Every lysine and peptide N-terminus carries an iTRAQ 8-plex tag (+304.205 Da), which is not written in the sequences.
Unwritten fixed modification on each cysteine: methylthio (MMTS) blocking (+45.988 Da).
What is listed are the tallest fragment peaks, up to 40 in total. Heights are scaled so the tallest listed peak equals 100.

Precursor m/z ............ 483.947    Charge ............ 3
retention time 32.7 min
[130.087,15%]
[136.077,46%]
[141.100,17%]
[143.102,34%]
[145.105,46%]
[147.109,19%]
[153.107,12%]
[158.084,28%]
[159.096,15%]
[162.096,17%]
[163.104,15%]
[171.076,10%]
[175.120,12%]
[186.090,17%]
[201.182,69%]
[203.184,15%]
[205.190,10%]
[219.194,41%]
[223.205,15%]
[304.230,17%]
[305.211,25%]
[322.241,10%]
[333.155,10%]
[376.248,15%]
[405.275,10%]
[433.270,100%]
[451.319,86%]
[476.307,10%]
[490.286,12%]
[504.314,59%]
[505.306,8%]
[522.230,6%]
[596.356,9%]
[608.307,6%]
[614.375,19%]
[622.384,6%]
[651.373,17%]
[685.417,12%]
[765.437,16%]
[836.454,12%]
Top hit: QAFNAYK, probability 99%
Mods: only the fixed ones
Calculated monoisotopic mass: 1448.8237 Da
Observed mass: 1448.819 Da
Marked peaks:
[130.087,15%] <n/a>
[136.077,46%] <imm(Y)>
[141.100,17%] <n/a>
[143.102,34%] <n/a>
[145.105,46%] <n/a>
[147.109,19%] <n/a>
[153.107,12%] <n/a>
[158.084,28%] <n/a>
[159.096,15%] <n/a>
[162.096,17%] <n/a>
[163.104,15%] <n/a>
[171.076,10%] <n/a>
[175.120,12%] <n/a>
[186.090,17%] <n/a>
[201.182,69%] <n/a>
[203.184,15%] <n/a>
[205.190,10%] <n/a>
[219.194,41%] <n/a>
[223.205,15%] <n/a>
[304.230,17%] <n/a>
[305.211,25%] <intact tag>
[322.241,10%] <n/a>
[333.155,10%] <int(AFN)>
[376.248,15%] <n/a>
[405.275,10%] <a1>
[433.270,100%] <b1>
[451.319,86%] <y1>
[476.307,10%] <a2>
[490.286,12%] <n/a>
[504.314,59%] <b2>
[505.306,8%] <n/a>
[522.230,6%] <n/a>
[596.356,9%] <n/a>
[608.307,6%] <n/a>
[614.375,19%] <y2>
[622.384,6%] <n/a>
[651.373,17%] <b3>
[685.417,12%] <y3>
[765.437,16%] <n/a>
[836.454,12%] <b5>

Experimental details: organism=Homo sapiens. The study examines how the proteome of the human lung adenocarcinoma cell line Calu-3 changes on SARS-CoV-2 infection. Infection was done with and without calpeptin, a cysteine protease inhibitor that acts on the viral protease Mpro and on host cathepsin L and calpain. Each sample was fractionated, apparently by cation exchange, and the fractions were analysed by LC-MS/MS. The sample: strain: Calu-3; material: cells. The proteins underwent trypsin digestion. Analysis was carried out on TripleTOF 5600.